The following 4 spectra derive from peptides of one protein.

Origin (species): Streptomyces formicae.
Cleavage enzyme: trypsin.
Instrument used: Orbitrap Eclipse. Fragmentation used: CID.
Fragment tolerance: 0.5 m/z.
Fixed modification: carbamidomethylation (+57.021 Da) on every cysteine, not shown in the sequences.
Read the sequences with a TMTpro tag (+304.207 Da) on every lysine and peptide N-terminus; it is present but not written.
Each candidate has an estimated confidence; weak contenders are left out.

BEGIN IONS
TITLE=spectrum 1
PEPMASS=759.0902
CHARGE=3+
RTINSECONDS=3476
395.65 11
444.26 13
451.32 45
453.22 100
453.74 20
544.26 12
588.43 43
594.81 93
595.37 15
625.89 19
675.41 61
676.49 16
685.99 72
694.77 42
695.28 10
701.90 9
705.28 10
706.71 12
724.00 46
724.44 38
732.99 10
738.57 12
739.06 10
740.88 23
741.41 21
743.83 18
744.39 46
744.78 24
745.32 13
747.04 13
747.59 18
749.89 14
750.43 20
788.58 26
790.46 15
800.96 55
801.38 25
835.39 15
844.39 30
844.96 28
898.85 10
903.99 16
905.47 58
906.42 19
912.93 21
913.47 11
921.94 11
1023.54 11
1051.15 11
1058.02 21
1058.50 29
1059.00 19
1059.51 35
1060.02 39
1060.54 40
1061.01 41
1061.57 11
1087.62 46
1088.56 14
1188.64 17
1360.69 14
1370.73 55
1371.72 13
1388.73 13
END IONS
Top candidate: TLRDDPADAEVLSHK
Confidence in the match: high, 99%
Annotation:
451.32 y1
588.43 y2
788.58 y4
1087.62 y7
544.26 y7 2+
1370.73 y10
685.99 y10 2+
790.46 b4
905.47 b5
453.22 b5 2+
1188.64 b8
594.81 b8 2+
1388.73 b10
694.77 b10 2+
744.39 b11 2+
844.39 b13 2+
912.93 b14 2+
835.39 b13-H2O 2+
903.99 b14-H2O 2+
395.65 b4 2+ or y8-H2O 3+
444.26 y5 2+ or b5-H2O 2+
675.41 y3 or b3
800.96 y12 2+ or b12 2+
906.42 b5 isotope
1088.56 y7 isotope
1371.72 y10 isotope

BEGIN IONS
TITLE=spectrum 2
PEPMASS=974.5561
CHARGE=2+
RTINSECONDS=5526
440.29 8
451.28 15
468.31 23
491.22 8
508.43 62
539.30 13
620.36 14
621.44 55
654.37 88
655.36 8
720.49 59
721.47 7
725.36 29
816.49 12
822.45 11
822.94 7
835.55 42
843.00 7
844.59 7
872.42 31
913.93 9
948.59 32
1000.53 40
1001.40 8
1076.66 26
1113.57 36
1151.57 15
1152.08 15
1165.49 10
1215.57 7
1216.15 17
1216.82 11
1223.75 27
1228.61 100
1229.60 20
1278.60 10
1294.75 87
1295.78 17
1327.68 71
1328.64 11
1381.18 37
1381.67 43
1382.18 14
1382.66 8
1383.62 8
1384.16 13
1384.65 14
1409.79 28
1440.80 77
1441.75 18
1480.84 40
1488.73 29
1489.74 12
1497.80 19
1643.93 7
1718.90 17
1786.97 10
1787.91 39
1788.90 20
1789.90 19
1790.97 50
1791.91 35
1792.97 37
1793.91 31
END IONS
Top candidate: YADAFQLDVLGK
Confidence in the match: high, 99%
Annotation:
451.28 y1
508.43 y2
621.44 y3
720.49 y4
835.55 y5
948.59 y6
1076.66 y7
1223.75 y8
1294.75 y9
1409.79 y10
1480.84 y11
468.31 b1
539.30 b2
654.37 b3
725.36 b4
872.42 b5
1000.53 b6
1113.57 b7
1228.61 b8
1327.68 b9
1440.80 b10
1497.80 b11
491.22 y2-NH3
440.29 a1
844.59 a5
655.36 b3 isotope
721.47 y4 isotope
1001.40 b6 isotope
1229.60 b8 isotope
1295.78 y9 isotope
1328.64 b9 isotope
1441.75 b10 isotope

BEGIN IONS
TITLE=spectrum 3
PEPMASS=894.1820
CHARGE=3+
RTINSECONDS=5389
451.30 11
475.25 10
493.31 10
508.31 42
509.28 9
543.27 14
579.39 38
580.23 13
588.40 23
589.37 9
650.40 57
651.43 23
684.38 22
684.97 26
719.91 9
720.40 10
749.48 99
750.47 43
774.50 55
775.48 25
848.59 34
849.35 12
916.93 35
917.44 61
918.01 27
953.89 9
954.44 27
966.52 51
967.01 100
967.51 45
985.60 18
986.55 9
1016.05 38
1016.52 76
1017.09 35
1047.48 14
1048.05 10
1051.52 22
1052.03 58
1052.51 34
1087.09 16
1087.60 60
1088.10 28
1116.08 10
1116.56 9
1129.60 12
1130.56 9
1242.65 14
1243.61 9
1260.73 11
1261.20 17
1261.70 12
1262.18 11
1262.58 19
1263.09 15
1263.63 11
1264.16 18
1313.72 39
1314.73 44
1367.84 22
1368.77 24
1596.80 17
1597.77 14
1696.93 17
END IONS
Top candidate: GLIWPEEIAPADVHVVAAGK
Confidence in the match: high, 99%
Annotation:
451.30 y1
508.31 y2
579.39 y3
650.40 y4
749.48 y5
848.59 y6
985.60 y7
493.31 y7 2+
1367.84 y11
684.38 y11 2+
720.40 y12 2+
954.44 y16 2+
1047.48 y17 2+
475.25 b2
588.40 b3
774.50 b4
1129.60 b7
1242.65 b8
1313.72 b9
1596.80 b12
917.44 b14 2+
967.01 b15 2+
1016.52 b16 2+
1052.03 b17 2+
1087.60 b18 2+
1116.08 b19 2+
509.28 y2 isotope
580.23 y3 isotope
589.37 b3 isotope
651.43 y4 isotope
750.47 y5 isotope
775.48 b4 isotope
986.55 y7 isotope
1130.56 b7 isotope
1243.61 b8 isotope
1368.77 y11 isotope
1597.77 b12 isotope

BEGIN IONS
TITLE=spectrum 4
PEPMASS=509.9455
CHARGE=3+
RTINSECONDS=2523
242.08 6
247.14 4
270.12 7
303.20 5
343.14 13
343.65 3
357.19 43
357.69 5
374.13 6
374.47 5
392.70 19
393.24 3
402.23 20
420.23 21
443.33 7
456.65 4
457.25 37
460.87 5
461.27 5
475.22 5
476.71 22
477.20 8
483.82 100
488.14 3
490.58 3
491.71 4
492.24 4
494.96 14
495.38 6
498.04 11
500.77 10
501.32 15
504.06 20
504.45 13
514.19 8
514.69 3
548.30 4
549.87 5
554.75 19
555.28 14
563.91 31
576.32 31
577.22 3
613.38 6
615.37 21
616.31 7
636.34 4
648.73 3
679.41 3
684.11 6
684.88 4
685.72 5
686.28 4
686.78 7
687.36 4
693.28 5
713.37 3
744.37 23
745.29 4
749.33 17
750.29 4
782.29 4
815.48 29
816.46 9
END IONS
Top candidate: DGVHAENVVAGR
Confidence in the match: high, 99%
Annotation:
303.20 y3
402.23 y4
501.32 y5
615.37 y6
744.37 y7
815.48 y8
476.71 y9 2+
420.23 b1
576.32 b3
713.37 b4
357.19 b4 2+
392.70 b5 2+
457.25 b6 2+
563.91 b8 2+
613.38 b9 2+
548.30 a3
554.75 y11 2+ or b8-H2O 2+
504.06 precursor-H2O 3+
577.22 b3 isotope
616.31 y6 isotope
745.29 y7 isotope
816.46 y8 isotope

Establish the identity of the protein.
Proline--tRNA ligase (proS, A0A291QGY0).

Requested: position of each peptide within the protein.
TLRDDPADAEVLSHK (14-28), DGVHAENVVAGR (365-376), YADAFQLDVLGK (420-431), GLIWPEEIAPADVHVVAAGK (463-482).

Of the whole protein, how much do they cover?
59 out of 564 residues (10%).